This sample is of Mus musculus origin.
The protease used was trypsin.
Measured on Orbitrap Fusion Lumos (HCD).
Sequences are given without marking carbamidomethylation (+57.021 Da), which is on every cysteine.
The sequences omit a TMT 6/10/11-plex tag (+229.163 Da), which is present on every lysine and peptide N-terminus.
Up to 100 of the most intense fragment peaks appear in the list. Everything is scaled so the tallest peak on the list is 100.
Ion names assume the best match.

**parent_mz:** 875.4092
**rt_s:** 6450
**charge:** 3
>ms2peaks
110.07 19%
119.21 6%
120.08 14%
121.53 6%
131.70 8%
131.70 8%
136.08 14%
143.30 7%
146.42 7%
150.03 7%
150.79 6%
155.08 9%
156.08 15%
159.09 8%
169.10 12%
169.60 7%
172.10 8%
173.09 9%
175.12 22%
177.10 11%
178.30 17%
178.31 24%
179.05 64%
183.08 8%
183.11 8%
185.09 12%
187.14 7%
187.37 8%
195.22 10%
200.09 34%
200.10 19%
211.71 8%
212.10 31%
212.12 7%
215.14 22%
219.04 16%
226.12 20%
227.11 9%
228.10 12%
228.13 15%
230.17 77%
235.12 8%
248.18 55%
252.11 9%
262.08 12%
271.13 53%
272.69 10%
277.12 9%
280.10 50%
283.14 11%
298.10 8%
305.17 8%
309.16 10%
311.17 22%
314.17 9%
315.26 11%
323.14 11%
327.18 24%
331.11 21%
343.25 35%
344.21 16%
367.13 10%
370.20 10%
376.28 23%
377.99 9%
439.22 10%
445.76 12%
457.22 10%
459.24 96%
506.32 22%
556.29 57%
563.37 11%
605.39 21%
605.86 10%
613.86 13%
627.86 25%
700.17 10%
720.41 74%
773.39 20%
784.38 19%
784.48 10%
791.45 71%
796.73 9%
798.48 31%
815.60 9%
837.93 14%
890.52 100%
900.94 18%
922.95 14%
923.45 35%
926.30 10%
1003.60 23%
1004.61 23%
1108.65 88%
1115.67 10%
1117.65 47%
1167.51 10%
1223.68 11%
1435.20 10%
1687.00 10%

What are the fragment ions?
{"179.05": "y1", "280.10": "y2", "367.13": "y3", "343.25": "b1", "506.32": "b2", "605.39": "b3", "720.41": "b4", "791.45": "b5", "890.52": "b6", "1003.60": "b7", "1117.65": "b8", "627.86": "b9++", "773.39": "b11++", "922.95": "b15++", "262.08": "y2-H2O", "315.26": "a1", "226.12": "internal PAG", "283.14": "internal NPA", "110.07": "H immonium", "136.08": "Y immonium", "230.17": "cleaved tag", "1004.61": "b7 isotope"}

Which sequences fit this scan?
1. IYVDAVINHMCGAGNPAGTSSTC (0.99)